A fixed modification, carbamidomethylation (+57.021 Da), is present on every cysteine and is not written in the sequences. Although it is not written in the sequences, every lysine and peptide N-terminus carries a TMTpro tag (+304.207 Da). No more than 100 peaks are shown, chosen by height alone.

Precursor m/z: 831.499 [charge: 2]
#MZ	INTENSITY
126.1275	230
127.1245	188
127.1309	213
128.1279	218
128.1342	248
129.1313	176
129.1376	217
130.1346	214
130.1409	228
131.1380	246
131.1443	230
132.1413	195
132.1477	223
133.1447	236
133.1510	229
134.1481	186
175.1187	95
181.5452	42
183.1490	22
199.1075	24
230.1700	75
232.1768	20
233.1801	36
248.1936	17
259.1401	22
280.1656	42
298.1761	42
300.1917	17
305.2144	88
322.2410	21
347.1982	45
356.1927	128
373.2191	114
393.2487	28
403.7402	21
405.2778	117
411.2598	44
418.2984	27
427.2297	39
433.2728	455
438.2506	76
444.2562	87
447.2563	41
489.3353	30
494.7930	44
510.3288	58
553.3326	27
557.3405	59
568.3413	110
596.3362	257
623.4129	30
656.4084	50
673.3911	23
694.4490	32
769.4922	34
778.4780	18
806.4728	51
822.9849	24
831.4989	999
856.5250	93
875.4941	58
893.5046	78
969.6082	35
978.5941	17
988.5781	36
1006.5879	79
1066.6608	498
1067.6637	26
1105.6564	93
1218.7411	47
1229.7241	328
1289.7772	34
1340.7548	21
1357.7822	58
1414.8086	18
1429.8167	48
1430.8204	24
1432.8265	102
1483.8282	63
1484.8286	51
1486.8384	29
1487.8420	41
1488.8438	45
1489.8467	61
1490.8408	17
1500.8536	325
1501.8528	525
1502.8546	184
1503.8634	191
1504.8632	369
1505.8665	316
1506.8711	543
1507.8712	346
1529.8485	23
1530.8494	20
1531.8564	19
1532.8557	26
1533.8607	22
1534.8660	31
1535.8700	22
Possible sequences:
#1 QYPISLVLAPTR, probability 99%
Modifications: only the fixed ones
Intensity explained: 65%
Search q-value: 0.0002
Precursor neutral mass: 1660.983 Da
Stretches of unproven order: P10-T11
Peak annotations: reporter 126.1275; reporter 127.1245; reporter 127.1309; reporter 128.1279; reporter 128.1342; reporter 129.1313; reporter 129.1376; reporter 130.1346; reporter 130.1409; reporter 131.1380; reporter 131.1443; reporter 132.1413; reporter 132.1477; reporter 133.1447; reporter 133.1510; reporter 134.1481; y1 175.1187; int(PT) 199.1075; y2-17 259.1401; int(PIS-18) 280.1656; int(PIS) 298.1761; int(SLV) 300.1917; cleaved tag 305.2144; y3-17 356.1927; y3 373.2191; a1 405.2778; int(PISL) 411.2598; y4-17 427.2297; b1 433.2728; y4 444.2562; int(PISLV) 510.3288; y5 557.3405; a2 568.3413; b2 596.3362; int(PISLVL) 623.4129; y6 656.4084; y7 769.4922; a4 778.4780; b4 806.4728; precursor-17^2+ 822.9849; precursor^2+ 831.4989; y8 856.5250; b5-18 875.4941; b5 893.5046; y9 969.6082; a6 978.5941; b6-18 988.5781; b6 1006.5879; y10 1066.6608; y10 iso1 1067.6637; b7 1105.6564; b8 1218.7411; y11 1229.7241; b9 1289.7772

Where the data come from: In terms of species, the sample is from Mus musculus. Sample details: material: cerebellum; tmt mix: wild type and Fmr1 knockout. enzyme=trypsin. MS instrument: Orbitrap Eclipse | fragmentation: HCD.